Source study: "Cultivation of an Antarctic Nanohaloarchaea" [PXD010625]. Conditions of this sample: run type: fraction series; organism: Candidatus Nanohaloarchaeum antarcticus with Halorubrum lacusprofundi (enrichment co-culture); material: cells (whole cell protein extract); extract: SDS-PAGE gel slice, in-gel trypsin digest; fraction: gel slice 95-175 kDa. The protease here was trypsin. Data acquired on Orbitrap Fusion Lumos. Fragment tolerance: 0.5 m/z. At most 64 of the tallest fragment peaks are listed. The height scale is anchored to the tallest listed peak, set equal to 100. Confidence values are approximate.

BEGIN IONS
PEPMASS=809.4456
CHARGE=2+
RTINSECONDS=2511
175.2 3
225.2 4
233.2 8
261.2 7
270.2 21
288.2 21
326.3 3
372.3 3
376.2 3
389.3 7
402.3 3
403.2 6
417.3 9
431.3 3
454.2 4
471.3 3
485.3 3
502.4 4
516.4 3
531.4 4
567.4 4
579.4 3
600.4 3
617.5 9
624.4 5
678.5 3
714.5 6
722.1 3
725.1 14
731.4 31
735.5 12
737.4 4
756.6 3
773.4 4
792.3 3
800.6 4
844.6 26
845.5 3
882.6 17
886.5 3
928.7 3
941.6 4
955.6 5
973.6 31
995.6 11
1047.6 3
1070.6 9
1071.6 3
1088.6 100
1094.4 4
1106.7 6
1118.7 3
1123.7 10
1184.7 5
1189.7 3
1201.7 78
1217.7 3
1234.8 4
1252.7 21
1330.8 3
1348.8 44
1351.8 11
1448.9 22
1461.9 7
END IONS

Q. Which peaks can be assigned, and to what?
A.
y1 175.2
b3 270.2
y2 288.2
a4 389.3
y3 403.2
b4 417.3
a5 502.4
y4 516.4
y5-NH3 600.4
y5 617.5
y6-NH3 714.5
y6 731.4
b7-H2O 756.6
prec-H2O++ 800.6
y7 844.6
y7 iso1 845.5
y8-H2O 955.6
y8 973.6
y9-H2O 1070.6
y9 1088.6
y10-NH3 1184.7
y10 1201.7
y11 1348.8
y12 1461.9

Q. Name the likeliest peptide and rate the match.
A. GVLFIDEINTLDIR
Posterior probability: 0.99